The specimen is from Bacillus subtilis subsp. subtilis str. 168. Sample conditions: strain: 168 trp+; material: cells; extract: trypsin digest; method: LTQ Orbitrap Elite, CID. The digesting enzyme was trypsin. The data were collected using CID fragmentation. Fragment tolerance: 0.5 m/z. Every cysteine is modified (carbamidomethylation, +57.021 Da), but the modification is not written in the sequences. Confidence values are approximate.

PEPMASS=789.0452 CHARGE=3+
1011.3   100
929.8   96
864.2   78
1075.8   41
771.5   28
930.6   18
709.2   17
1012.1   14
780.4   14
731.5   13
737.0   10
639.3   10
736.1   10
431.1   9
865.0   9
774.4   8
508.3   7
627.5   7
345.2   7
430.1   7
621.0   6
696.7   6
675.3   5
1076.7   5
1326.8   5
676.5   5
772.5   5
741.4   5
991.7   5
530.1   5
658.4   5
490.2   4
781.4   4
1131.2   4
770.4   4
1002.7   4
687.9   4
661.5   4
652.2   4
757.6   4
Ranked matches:
1. SGAEYMYFNNVETKPGIGYPK (good, 90%)
Modified residues: none
Chemical formula: C108H157N25O33S
Precursor mass error: +1.7 ppm
Matched intensity: 63%
From protein: Nitrate reductase beta chain (narH, P42176)
Measured neutral mass: 2364.114 Da
Order not shown by the fragments: S1-A3, Y7-F8, N10-K14, P15-K21
Fragment assignments:
mz,ion
1011.3,y_17++
929.8,y_16++
864.2,y_15++
1075.8,y_18++
709.2,y_13++
731.5,y_7+
639.3,b_6+
508.3,b_5+
345.2,b_4+
490.2,b_5-H2O+
652.2,y_12++